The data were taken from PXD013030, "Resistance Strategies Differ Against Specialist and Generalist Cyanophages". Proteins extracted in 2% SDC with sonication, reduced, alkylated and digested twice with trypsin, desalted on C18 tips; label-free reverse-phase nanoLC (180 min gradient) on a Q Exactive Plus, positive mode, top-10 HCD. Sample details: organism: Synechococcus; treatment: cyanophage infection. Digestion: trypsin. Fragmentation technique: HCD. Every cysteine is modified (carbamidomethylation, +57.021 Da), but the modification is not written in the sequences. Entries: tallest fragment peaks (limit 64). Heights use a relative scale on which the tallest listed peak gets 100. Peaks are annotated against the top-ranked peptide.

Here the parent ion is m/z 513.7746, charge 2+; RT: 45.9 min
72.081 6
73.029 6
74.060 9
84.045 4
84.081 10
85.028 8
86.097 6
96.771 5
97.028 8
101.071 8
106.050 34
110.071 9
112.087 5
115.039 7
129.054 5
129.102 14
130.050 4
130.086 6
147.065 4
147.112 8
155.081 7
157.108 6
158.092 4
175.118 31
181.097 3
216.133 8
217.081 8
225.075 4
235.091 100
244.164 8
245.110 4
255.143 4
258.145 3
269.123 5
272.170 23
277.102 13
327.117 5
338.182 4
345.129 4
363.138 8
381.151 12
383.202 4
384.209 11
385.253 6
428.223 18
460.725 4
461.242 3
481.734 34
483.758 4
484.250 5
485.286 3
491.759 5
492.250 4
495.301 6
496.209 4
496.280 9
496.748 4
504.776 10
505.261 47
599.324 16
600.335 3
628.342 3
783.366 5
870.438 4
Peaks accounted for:
ion	m/z
y1 +R	175.118
y5	599.324
y8 +GVD	870.438
b4	428.223
b6 +TV	628.342
b7(2+) +H	383.202
y1-H2O	157.108
y1-NH3	158.092
p-NH3(2+)	505.261
internal-TVH	338.182
immonium V	72.081
immonium T	74.060
immonium H	110.071
immonium R-NH3	112.087
Ranking:
#1 RGVDTVHSR - probable, 95%
Modifications: none | Elemental formula: C41H71N17O14 | Calculated monoisotopic mass: 1025.5366 Da | Mass error: -1.9 ppm | Bonds covered: 5 of 8